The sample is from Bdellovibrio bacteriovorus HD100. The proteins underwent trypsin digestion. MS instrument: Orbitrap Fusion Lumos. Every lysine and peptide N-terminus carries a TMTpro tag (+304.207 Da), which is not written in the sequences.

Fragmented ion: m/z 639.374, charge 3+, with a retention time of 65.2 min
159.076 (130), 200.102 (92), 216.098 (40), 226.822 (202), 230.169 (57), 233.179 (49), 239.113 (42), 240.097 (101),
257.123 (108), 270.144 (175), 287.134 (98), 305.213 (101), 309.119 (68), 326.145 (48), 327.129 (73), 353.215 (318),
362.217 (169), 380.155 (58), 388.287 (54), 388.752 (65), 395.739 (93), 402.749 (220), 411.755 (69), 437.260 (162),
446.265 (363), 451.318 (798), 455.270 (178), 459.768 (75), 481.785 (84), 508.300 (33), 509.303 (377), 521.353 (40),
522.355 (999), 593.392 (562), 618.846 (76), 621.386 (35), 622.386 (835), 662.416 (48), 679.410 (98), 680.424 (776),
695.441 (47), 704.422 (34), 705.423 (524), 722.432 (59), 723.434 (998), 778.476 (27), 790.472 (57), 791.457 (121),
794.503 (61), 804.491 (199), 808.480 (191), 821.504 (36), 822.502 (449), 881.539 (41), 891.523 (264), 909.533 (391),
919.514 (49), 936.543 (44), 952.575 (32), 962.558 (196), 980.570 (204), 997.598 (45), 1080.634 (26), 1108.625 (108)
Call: GFLTVSAQQSAAK
Conf.: very high
Alternatives: nothing close
Calculated monoisotopic mass: 1915.1024 Da
Bond coverage: 11 of 12
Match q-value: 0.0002
Protein match: DUF4097 domain-containing protein (Bd2093, Q6MLC0)
Organism: Bdellovibrio bacteriovorus
Measured neutral mass: 1915.100 Da
Annotation:
int(SA): 159.076
int(AQ): 200.102
int(QS): 216.098
int(QQ): 257.123
int(SAQ): 287.134
intact tag: 305.213
y5-H2O 2+: 395.739
y1: 451.318
y6-H2O 2+: 459.768
b2: 509.303
y2: 522.355
y3: 593.392
b3: 622.386
y4-H2O: 662.416
y4: 680.424
a4: 695.441
b4-H2O: 705.423
b4: 723.434
y5-H2O: 790.472
y5-NH3: 791.457
a5: 794.503
b5-H2O: 804.491
y5: 808.480
b5: 822.502
a6: 881.539
b6-H2O: 891.523
b6: 909.533
y6-NH3: 919.514
y6: 936.543
a7: 952.575
b7-H2O: 962.558
b7: 980.570
a8: 1080.634
b8: 1108.625